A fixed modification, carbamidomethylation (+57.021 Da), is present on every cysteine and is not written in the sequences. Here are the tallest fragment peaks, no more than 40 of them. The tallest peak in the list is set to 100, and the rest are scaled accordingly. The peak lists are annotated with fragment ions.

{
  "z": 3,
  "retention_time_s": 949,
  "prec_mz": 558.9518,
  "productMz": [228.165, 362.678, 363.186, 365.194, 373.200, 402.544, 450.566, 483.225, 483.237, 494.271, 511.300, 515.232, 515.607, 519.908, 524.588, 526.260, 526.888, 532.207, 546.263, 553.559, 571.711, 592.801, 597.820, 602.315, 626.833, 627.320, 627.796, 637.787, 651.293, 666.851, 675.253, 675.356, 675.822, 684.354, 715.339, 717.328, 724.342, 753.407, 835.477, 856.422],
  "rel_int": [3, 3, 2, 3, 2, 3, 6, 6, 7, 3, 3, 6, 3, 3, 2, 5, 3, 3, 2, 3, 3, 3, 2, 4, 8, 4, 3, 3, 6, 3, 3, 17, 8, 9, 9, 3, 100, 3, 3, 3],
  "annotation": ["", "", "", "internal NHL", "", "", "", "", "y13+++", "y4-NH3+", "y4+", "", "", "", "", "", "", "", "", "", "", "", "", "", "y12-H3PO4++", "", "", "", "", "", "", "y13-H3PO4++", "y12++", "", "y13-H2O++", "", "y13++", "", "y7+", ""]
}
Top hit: VKPPGGHS[+79.9663]PQVNHLK (confidence 0.90)
Modifications: phosphorylation on S8 | Theoretical neutral mass: 1673.8403 Da | Matched intensity: 60% | Backbone bonds with an ion: 4 of 14 | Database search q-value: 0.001 | Species: Homo sapiens | Order taken from the database: V1-K2, P4-S8, P9-V11, N12-K15

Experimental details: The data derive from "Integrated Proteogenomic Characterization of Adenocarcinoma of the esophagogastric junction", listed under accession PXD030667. organism=Homo sapiens. Peptides were produced with trypsin as the protease. The experiment used autoflex as its mass spectrometer.